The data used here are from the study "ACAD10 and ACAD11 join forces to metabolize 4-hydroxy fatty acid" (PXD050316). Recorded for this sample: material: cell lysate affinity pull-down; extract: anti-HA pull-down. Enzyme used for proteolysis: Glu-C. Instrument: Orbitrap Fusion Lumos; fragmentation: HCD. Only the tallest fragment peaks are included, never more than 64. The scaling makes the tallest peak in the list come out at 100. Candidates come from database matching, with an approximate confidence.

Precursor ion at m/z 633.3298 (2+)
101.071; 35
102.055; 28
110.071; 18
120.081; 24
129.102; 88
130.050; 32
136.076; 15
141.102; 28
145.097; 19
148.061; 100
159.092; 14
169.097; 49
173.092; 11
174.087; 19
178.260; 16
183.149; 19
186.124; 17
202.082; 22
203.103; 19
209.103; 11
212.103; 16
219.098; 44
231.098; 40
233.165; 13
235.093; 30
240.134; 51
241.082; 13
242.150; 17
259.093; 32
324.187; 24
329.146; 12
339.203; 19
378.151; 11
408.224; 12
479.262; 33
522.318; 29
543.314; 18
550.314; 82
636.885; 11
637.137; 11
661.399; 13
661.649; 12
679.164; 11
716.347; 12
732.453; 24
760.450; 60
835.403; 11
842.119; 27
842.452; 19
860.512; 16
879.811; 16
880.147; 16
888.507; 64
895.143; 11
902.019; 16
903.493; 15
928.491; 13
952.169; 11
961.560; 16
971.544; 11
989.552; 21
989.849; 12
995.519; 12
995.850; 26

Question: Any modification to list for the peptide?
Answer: Modifications to report: none.

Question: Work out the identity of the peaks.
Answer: 101.071 [immonium Q] | 102.055 [immonium E] | 120.081 [immonium F] | 130.050 [y1-H2O] | 148.061 [y1] | 259.093 [y2-H2O] | 324.187 [b5²⁺] | 339.203 [PIQ internal] | 378.151 [y3] | 522.318 [a4] | 550.314 [b4] | 716.347 [y6] | 732.453 [a6] | 760.450 [b6] | 860.512 [a7] | 888.507 [b7] | 961.560 [a8] | 971.544 [b8-H2O] | 989.552 [b8]

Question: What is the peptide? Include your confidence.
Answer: FRFVPIQTEE
Certainty: near certain, 99%